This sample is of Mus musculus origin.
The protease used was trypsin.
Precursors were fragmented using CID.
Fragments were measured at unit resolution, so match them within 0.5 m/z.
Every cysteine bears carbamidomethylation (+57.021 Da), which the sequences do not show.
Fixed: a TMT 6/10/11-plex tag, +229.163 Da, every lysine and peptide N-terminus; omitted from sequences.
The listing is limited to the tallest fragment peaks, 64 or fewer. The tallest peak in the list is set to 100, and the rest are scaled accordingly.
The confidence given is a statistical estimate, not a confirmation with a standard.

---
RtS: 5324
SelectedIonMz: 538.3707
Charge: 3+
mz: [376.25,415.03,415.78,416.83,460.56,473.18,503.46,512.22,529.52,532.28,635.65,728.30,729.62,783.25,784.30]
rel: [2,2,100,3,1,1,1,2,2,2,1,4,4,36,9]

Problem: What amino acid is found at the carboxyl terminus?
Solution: Residue: lysine (K).

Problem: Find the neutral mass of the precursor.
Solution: Subtract 1.00728 from the m/z and multiply the result by 3: 1612.090 Da.

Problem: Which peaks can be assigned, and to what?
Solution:
y3^2	415.78
b5	783.25
b5 isotope	784.30

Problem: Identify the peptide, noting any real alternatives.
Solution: LIVLDPKK (near certain)

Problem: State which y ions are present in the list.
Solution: y3.

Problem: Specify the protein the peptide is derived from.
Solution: Calcium/calmodulin-dependent protein kinase type IV (Camk4, P08414), residues 276 to 283.